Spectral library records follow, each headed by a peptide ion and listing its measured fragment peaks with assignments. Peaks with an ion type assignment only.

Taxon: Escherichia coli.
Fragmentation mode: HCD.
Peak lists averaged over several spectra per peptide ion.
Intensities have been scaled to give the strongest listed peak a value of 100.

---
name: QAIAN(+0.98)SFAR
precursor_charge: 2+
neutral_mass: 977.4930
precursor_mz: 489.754
mz_array: [84.045, 86.097, 101.071, 112.087, 120.081, 158.092, 159.076, 172.108, 175.119, 182.092, 183.077, 187.071, 200.103, 229.130, 246.156, 295.176, 296.160, 313.187, 366.214, 393.224, 480.256, 480.748, 578.257, 595.283, 648.310, 649.296, 666.320, 779.404, 850.442]
intensity_array: [9, 100, 10, 3, 8, 4, 4, 20, 23, 35, 6, 5, 21, 3, 5, 8, 16, 9, 4, 6, 40, 30, 4, 45, 3, 3, 54, 23, 5]
annotation: ["imm. Q-17", "imm. L/I", "a(1)", "imm. R-17", "imm. F", "y(1)-17", "int. AN(+0.98)-28", "a(2)", "y(1)", "b(2)-18", "b(2)-17", "int. AN(+0.98)", "b(2)", "y(2)-17", "y(2)", "b(3)-18", "b(3)-17", "b(3)", "b(4)-18", "y(3)", "y(4)", "precursor-18^2", "y(5)-17", "y(5)", "y(6)-18", "y(6)-17", "y(6)", "y(7)", "y(8)"]
Estimated confidence: near certain, 99%

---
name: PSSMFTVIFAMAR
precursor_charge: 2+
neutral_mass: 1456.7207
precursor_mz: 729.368
mz_array: [104.053, 120.081, 157.097, 167.081, 175.119, 185.092, 201.123, 219.080, 246.156, 254.113, 261.158, 272.124, 375.169, 377.197, 385.155, 403.164, 448.233, 522.238, 550.233, 595.301, 633.270, 708.386, 732.340, 807.454, 908.503, 1055.571, 1186.608, 1273.643, 1360.672]
intensity_array: [19, 54, 57, 28, 39, 52, 9, 8, 9, 79, 6, 76, 22, 10, 20, 23, 19, 16, 9, 44, 13, 72, 8, 52, 100, 85, 22, 47, 43]
annotation: ["imm. M", "imm. F", "a(2)", "b(2)-18", "y(1)", "b(2)", "int. TV", "int. SM", "y(2)", "b(3)-18", "int. IF", "b(3)", "a(4)", "y(3)", "b(4)-18", "b(4)", "y(4)", "a(5)", "b(5)", "y(5)", "b(6)-18", "y(6)", "b(7)-18", "y(7)", "y(8)", "y(9)", "y(10)", "y(11)", "y(12)"]
Estimated confidence: near certain, 99%

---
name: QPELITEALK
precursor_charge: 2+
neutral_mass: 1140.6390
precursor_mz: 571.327
mz_array: [84.045, 84.081, 86.097, 101.071, 102.055, 129.102, 130.086, 147.113, 208.108, 209.092, 226.118, 260.197, 338.135, 561.324, 562.323, 674.410, 864.445]
intensity_array: [15, 21, 100, 13, 17, 39, 16, 28, 5, 8, 4, 6, 13, 11, 18, 7, 5]
annotation: ["imm. E-18", "imm. K-17", "imm. L/I", "a(1)", "imm. E", "y(1)-18", "y(1)-17", "y(1)", "b(2)-18", "b(2)-17", "b(2)", "y(2)", "b(3)-17", "y(5)", "precursor-18^2", "y(6)", "b(8)-18"]
Estimated confidence: near certain, 99%